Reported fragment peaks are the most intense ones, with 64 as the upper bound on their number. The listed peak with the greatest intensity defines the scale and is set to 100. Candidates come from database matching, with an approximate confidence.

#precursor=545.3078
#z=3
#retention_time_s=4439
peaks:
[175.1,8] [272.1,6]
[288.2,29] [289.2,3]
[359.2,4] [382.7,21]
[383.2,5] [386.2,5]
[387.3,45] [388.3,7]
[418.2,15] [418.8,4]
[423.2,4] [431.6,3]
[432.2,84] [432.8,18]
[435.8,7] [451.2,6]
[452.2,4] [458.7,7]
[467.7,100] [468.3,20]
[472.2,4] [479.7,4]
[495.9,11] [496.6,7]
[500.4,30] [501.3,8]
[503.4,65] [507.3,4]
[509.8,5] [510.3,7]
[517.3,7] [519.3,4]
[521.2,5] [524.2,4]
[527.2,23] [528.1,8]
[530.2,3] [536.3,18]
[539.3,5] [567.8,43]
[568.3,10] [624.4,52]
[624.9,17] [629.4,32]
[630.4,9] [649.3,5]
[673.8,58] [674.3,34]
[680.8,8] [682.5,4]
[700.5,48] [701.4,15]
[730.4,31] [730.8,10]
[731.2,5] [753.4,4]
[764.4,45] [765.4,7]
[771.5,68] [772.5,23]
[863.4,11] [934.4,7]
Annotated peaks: 467.7 b_6^2, 771.5 y_7, 503.4 b_7^2, 673.8 b_10^2, 624.4 b_9^2, 700.5 y_6, 387.3 y_3, 764.4 b_4, 567.8 b_8^2, 629.4 y_5, 730.4 b_11^2, 500.4 y_4, 288.2 y_2, 772.5 y_7 isotope, 382.7 b_4^2, 701.4 y_6 isotope, 863.4 b_5, 630.4 y_5 isotope, 501.3 y_4 isotope, 175.1 y_1, 934.4 b_6, 765.4 b_4 isotope, 388.3 y_3 isotope, 435.8 y_8^2, 521.2 b_2, 649.3 b_3, 386.2 y_7^2, 753.4 y_7-H2O
Candidates:
#1 [TMTpro]-SEQDVAAELVLR (very high, 99%)
Calculated monoisotopic mass: 1632.9007 Da | Precursor error: +0.5 ppm | Source protein: allantoinase (KY5_6613, A0A291QIU8) | Taxon: Streptomyces formicae | Order taken from the database: S1-E2

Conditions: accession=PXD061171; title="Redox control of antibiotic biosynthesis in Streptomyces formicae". This sample is of Streptomyces formicae origin. The sample: material: whole-cell biomass; medium: SFM agar; time: 5 days growth. enzyme=trypsin. Fragment spectra were generated by CID and measured on Orbitrap Eclipse. The fragment scans are low resolution (about ±0.5 m/z).